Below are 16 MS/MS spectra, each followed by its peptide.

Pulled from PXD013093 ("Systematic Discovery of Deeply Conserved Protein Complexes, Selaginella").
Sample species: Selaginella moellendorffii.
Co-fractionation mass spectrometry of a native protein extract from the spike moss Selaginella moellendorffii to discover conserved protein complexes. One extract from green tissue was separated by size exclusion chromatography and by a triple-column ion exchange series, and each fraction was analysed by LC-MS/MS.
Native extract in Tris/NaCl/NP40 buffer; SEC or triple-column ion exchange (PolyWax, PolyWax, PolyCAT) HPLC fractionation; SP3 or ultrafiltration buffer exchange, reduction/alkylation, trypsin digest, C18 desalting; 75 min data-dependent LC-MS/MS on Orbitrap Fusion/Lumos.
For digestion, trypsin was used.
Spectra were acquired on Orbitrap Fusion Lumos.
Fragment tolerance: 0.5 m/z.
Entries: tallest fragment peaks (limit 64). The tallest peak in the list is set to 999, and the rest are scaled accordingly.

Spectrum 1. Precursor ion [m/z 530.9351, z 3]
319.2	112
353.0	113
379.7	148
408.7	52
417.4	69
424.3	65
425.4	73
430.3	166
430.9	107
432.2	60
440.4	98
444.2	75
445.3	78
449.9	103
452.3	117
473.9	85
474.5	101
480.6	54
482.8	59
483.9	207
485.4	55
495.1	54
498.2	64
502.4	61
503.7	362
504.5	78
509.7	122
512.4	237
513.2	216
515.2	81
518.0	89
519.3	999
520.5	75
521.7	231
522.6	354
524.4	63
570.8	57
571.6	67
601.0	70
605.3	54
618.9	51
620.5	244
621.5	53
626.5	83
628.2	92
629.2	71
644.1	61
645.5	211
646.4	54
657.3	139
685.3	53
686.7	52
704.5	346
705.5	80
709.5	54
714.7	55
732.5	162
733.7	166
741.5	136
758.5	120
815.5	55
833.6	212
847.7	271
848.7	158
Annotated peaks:
  474.5 y4
  732.5 y7
  833.6 y8
  473.9 y9^2
  319.2 b3
  432.2 b4
  645.5 b6
  758.5 b7
  430.3 b8^2
  502.4 b10^2
  815.5 y8-18
  449.9 b9-18^2
  646.4 b6 isotope
What it could be:
- M(ox)GNINVLTGSNGEIR	0.99

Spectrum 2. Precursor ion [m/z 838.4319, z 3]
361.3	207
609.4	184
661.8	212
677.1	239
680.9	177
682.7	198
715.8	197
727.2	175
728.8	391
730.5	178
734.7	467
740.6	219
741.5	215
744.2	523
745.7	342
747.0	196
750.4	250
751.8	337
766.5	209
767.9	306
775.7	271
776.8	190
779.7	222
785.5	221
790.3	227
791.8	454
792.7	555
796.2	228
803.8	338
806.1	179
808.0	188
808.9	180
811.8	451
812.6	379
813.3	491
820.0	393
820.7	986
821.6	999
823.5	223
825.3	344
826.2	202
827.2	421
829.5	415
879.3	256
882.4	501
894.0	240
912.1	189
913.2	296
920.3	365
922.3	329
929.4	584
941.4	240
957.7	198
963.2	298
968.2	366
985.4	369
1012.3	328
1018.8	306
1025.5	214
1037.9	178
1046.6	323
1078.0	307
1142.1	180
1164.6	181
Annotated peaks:
  361.3 y2
  829.5 y7
  957.7 y8
  734.7 y13^2
  791.8 y14^2
  912.1 y16^2
  1025.5 y18^2
  1046.6 b9
  985.4 b18^2
What it could be:
- AFNMNLLQNPDQVAQNGLLAWR	0.90

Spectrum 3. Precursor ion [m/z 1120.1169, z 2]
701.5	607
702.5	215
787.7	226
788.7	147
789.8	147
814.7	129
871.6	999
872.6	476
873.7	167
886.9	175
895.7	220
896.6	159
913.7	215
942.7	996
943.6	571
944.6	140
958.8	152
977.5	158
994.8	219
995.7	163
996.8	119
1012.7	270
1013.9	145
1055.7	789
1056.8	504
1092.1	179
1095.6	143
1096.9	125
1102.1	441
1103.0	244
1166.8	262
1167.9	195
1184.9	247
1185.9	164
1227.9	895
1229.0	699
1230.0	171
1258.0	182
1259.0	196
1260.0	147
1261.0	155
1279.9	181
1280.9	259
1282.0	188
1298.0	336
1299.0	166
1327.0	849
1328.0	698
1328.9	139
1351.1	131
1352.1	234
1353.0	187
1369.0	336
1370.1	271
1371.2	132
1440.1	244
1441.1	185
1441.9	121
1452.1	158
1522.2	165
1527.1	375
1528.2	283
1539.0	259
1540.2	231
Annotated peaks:
  701.5 y5
  814.7 y6
  871.6 y7
  942.7 y8
  1055.7 y9
  1227.9 y11
  1327.0 y12
  1440.1 y13
  1527.1 y14
  913.7 b9
  1012.7 b10
  1184.9 b12
  1298.0 b13
  1369.0 b14
  1539.0 b16
  895.7 b9-18
  994.8 b10-18
  1166.8 b12-18
  1279.9 b13-18
  1280.9 b13-17
  702.5 y5 isotope
  872.6 y7 isotope
  943.6 y8 isotope
  1056.8 y9 isotope
  1167.9 b12-18 isotope
  1185.9 b12 isotope
  1229.0 y11 isotope
  1282.0 b13-17 isotope
  1299.0 b13 isotope
  1328.0 y12 isotope
  1370.1 b14 isotope
  1441.1 y13 isotope
  1528.2 y14 isotope
  1540.2 b16 isotope
What it could be:
- GVLLSNESIVTAIAGIDYYLK	0.90

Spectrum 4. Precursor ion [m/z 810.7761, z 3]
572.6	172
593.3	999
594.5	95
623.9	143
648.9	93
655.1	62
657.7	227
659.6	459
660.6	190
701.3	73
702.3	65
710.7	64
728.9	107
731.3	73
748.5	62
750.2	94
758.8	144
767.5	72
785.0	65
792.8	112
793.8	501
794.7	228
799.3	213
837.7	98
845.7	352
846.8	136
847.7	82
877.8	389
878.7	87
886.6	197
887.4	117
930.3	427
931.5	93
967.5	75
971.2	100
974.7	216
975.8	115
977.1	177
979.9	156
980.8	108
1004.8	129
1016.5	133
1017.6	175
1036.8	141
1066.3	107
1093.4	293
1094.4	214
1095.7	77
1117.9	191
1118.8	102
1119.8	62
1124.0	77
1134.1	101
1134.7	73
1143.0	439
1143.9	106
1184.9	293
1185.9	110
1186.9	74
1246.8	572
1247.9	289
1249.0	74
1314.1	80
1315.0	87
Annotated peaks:
  572.6 y5
  659.6 y6
  758.8 y7
  845.7 y8
  974.7 y9
  1184.9 y11
  593.3 y11^2
  1314.1 y12
  657.7 y12^2
  1016.5 y18^2
  1004.8 b9
  1117.9 b10
  1246.8 b11
  623.9 b11^2
  793.8 b14^2
  886.6 b16^2
  930.3 b17^2
  979.9 b18^2
  1036.8 b19^2
  1093.4 b20^2
  1143.0 b21^2
  877.8 b16-18^2
  660.6 y6 isotope
  846.8 y8 isotope
  975.8 y9 isotope
  1118.8 b10 isotope
  1185.9 y11 isotope
  1247.9 b11 isotope
What it could be:
- GQDVVYKDVIEPLESVSVNIVK	0.99

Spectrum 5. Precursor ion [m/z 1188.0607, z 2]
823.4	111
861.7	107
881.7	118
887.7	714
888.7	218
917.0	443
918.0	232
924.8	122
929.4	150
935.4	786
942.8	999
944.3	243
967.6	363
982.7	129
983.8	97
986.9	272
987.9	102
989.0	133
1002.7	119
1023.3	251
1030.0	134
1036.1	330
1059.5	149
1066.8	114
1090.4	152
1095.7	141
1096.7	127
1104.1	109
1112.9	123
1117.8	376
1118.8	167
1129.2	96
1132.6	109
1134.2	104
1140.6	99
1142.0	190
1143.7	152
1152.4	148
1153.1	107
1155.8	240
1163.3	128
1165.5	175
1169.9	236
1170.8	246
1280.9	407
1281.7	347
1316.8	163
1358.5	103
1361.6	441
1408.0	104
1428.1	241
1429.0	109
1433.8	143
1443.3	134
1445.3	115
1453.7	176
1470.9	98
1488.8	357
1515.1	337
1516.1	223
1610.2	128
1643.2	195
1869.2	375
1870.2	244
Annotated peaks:
  887.7 y9
  986.9 y10
  1117.8 y11
  1280.9 y12
  1428.1 y13
  1515.1 y14
  1869.2 y17
  935.4 y17^2
  861.7 b7
  1095.7 b9
  1488.8 b12
  1470.9 b12-18
  888.7 y9 isotope
  987.9 y10 isotope
  1118.8 y11 isotope
  1281.7 y12 isotope
  1429.0 y13 isotope
  1516.1 y14 isotope
  1870.2 y17 isotope
What it could be:
- YDDLPEQSFYMVGGIDEVVAK	0.90

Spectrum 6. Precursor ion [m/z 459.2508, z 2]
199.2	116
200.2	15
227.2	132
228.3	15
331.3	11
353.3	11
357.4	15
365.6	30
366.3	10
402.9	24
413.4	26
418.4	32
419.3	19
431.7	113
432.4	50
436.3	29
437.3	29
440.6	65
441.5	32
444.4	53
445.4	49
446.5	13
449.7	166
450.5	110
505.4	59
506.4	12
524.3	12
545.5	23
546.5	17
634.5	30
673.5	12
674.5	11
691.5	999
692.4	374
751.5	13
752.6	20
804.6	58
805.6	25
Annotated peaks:
  331.3 y3
  418.4 y4
  505.4 y5
  634.5 y6
  691.5 y7
  804.6 y8
  402.9 y8^2
  227.2 b2
  413.4 b4
  199.2 a2
  506.4 y5 isotope
  692.4 y7 isotope
  805.6 y8 isotope
What it could be:
- LLGESSSPK	0.99

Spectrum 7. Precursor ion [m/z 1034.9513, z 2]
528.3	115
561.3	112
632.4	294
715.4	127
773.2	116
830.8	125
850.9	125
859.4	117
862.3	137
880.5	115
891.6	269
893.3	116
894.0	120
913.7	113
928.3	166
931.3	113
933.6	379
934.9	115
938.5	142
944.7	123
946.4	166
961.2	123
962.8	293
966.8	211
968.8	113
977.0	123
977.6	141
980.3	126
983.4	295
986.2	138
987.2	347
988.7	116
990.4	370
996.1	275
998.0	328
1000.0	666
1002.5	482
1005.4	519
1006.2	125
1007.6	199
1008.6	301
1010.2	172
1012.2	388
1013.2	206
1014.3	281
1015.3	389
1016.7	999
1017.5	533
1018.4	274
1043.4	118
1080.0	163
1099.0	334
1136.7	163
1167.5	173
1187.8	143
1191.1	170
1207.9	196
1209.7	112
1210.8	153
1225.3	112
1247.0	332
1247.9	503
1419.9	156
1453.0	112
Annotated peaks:
  561.3 y4
  632.4 y5
  891.6 y8
  962.8 y9
  1136.7 y11
  1207.9 y12
  1453.0 y15
  862.3 b9
  933.6 b10
  944.7 y9-18
  528.3 b5-18
  1002.5 b11-18
What it could be:
- ASEEEASSAASSASTAAQEER	0.90

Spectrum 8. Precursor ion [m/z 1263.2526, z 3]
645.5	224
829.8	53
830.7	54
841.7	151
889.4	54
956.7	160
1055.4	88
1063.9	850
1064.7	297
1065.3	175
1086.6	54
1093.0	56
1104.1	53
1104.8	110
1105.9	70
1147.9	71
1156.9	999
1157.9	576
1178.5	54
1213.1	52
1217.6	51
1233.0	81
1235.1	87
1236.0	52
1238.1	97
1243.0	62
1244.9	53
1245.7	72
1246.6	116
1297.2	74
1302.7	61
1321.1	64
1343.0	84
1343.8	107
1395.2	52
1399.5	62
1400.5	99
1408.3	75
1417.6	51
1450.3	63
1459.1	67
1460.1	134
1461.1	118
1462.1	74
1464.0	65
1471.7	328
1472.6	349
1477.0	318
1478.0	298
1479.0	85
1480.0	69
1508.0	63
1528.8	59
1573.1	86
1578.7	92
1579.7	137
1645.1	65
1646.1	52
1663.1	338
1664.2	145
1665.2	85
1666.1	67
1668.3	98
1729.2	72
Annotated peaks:
  645.5 y5
  841.7 y7
  956.7 y8
  1508.0 y13
  1063.9 y19^2
  1156.9 y20^2
  1343.0 y24^2
  1399.5 y25^2
  1578.7 y29^2
  1104.8 b12
  1477.0 b16
  1663.1 b17
  830.7 b9-17
  1645.1 b17-18
  1105.9 b12 isotope
  1478.0 b16 isotope
  1664.2 b17 isotope
What it could be:
- ANFGSGVTIGSLDTGVWPESASFDDSSFDPVPNTWK	0.90

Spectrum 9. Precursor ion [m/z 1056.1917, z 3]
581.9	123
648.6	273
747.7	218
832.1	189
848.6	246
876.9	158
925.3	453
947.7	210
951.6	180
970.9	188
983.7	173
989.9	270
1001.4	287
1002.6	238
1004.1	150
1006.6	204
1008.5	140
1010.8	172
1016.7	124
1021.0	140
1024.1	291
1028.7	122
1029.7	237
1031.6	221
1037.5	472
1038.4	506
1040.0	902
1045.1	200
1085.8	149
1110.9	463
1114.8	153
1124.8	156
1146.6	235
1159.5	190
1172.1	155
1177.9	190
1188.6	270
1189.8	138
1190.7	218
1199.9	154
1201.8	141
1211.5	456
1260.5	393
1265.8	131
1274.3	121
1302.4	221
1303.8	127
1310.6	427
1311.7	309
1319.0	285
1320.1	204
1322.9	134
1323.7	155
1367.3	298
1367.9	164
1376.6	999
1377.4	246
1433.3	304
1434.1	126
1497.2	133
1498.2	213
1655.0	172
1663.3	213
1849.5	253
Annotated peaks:
  947.7 y8
  1199.9 y22^2
  832.1 b17^2
  925.3 b18^2
  989.9 b19^2
  1110.9 b22^2
  1146.6 b23^2
  1260.5 b25^2
  1310.6 b26^2
  1376.6 b27^2
  1497.2 b29^2
  1190.7 y22-18^2
  1037.5 b20-18^2
  1367.3 b27-18^2
What it could be:
- AVILGSNNSAHDIAADLWENGAAEVTMIQR	0.90

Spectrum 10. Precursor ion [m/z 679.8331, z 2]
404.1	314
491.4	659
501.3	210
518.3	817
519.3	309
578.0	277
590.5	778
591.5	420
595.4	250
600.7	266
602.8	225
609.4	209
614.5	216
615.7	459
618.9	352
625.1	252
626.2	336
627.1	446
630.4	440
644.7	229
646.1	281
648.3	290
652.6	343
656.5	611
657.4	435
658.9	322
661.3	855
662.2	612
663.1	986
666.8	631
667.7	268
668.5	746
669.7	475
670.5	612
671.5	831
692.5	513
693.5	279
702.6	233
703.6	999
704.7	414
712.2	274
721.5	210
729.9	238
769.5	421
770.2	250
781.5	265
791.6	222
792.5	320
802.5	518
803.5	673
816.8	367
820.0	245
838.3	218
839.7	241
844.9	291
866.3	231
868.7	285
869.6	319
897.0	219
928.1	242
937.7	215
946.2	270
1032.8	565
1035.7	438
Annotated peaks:
  491.4 y5
  590.5 y6
  703.6 y7
  1032.8 y10
  656.5 b5
  769.5 b6
  868.7 b7
  704.7 y7 isotope
What it could be:
- YYDDVLVSSAAR	0.99

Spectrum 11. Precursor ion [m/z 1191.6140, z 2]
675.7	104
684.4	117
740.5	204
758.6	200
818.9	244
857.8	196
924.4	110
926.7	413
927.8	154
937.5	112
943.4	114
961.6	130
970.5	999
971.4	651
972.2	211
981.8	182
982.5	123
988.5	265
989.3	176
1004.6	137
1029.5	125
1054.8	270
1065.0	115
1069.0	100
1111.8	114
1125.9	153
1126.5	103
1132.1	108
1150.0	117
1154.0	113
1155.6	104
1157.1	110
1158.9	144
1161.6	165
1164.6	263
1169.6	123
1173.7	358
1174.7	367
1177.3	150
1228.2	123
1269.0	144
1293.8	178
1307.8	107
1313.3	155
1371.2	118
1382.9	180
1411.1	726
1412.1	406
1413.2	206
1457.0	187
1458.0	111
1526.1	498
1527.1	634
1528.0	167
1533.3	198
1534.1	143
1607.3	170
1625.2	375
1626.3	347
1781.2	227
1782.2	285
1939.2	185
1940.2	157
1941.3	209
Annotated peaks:
  926.7 y8
  1054.8 y9
  1125.9 y10
  1411.1 y13
  1526.1 y14
  1625.2 y15
  1781.2 y17
  758.6 b9
  857.8 b10
  1457.0 b16
  740.5 b9-18
  927.8 y8 isotope
  1412.1 y13 isotope
  1458.0 b16 isotope
  1626.3 y15 isotope
  1782.2 y17 isotope
What it could be:
- DASSGAIGVVDPSTAQPVIEALER	0.90

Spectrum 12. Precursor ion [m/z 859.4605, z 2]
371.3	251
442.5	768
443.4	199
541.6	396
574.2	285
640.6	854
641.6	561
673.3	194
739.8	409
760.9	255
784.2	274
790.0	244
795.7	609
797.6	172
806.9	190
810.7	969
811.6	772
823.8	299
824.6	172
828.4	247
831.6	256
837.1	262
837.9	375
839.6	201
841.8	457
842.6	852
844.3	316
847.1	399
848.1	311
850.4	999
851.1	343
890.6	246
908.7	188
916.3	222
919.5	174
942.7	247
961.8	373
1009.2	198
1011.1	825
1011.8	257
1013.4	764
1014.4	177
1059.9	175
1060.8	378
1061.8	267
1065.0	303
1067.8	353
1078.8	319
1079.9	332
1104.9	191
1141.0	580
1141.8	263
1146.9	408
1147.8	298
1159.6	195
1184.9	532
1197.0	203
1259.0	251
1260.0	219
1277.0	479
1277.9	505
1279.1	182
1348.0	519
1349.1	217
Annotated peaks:
  371.3 y3
  442.5 y4
  541.6 y5
  640.6 y6
  739.8 y7
  810.7 y8
  1011.1 y10
  1067.8 y11
  1197.0 y12
  908.7 b9
  1078.8 b11
  1277.0 b13
  1348.0 b14
  890.6 b9-18
  850.4 precursor-18^2
  443.4 y4 isotope
  1349.1 b14 isotope
What it could be:
- FASSEEGSIAVVVAPVR	0.99

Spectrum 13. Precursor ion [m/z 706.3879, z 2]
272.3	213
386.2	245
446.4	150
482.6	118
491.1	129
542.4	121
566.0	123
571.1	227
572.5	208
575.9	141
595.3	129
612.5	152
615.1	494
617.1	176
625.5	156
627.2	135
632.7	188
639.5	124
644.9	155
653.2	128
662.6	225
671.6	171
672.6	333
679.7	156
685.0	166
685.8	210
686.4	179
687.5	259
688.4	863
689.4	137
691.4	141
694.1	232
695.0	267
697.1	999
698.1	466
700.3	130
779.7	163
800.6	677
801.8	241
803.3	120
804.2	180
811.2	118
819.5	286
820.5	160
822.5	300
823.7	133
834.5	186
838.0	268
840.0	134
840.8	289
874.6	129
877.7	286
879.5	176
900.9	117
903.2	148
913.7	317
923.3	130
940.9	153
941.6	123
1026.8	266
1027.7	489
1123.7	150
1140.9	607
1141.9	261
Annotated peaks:
  572.5 y4
  800.6 y6
  913.7 y7
  1027.7 y8
  1140.9 y9
  571.1 y9^2
  1026.8 b9
  272.3 y2 or b3
  1123.7 b10-17 or y9-17
  697.1 precursor-18^2
  801.8 y6 isotope
  1141.9 y9 isotope
What it could be:
- ASLLNLDLWNPR	0.99

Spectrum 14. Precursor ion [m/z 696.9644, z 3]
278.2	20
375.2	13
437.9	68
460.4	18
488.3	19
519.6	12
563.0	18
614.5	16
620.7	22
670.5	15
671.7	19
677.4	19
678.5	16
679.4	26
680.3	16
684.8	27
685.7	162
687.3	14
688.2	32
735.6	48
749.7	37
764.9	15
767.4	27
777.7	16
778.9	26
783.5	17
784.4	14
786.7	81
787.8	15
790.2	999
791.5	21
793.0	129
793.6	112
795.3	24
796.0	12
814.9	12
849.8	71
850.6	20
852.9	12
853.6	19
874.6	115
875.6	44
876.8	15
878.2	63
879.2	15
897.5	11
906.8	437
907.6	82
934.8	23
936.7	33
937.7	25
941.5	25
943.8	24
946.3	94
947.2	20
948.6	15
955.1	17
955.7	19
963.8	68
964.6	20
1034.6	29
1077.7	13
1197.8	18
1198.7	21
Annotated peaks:
  874.6 y8
  437.9 y8^2
  684.8 y12^2
  735.6 y13^2
  793.0 y14^2
  906.8 y17^2
  875.6 y8 isotope
What it could be:
- YNGGLDTEDSYPYTGHDGK	0.99

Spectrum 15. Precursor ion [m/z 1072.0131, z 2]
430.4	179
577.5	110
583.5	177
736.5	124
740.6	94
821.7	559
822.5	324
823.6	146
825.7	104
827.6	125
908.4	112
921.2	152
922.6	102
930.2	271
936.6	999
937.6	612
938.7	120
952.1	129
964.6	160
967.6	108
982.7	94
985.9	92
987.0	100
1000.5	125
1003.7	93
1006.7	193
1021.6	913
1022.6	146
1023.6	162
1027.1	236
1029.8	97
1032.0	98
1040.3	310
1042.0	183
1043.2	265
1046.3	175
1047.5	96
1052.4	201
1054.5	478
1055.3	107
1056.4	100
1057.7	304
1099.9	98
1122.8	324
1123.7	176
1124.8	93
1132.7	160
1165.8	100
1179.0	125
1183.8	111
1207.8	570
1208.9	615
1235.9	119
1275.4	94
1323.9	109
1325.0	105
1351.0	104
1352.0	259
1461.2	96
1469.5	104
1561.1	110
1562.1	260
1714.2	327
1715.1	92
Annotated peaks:
  430.4 y4
  577.5 y5
  821.7 y7
  936.6 y8
  1122.8 y9
  1235.9 y10
  1351.0 y11
  1561.1 y13
  583.5 b6
  908.4 b9
  1021.6 b10
  1207.8 b11
  1714.2 b15
  1003.7 b10-18
  822.5 y7 isotope
  937.6 y8 isotope
  1022.6 b10 isotope
  1123.7 y9 isotope
  1715.1 b15 isotope
What it could be:
- (pyro)-QSSPLSPLDLWDPFM(ox)PASR	0.90

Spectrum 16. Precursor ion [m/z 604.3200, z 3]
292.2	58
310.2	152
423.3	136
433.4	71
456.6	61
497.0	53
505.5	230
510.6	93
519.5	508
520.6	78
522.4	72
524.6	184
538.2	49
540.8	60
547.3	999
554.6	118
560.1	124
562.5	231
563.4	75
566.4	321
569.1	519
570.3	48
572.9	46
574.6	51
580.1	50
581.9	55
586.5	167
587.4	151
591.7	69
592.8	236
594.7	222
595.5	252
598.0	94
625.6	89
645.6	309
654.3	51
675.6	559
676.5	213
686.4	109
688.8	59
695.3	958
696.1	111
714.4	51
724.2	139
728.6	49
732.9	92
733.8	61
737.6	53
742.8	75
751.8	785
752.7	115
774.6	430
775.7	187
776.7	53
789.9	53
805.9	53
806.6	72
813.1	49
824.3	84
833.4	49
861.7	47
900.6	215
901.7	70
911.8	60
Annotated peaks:
  505.5 y5
  562.5 y6
  675.6 y7
  774.6 y8
  911.8 y9
  456.6 y9^2
  645.6 y12^2
  695.3 y13^2
  751.8 y14^2
  547.3 y15^3
  566.4 y16^3
  310.2 b3
  423.3 b4
  522.4 b5
  737.6 b7
  900.6 b8
  519.5 b9^2
  569.1 b10^2
  625.6 b11^2
  732.9 b14^2
  510.6 b9-18^2
  724.2 b14-18^2
  824.3 b16-18^2
  563.4 y6 isotope
  676.5 y7 isotope
  775.7 y8 isotope
  901.7 b8 isotope
What it could be:
- DGHIVTNYHVIGSALSK	0.99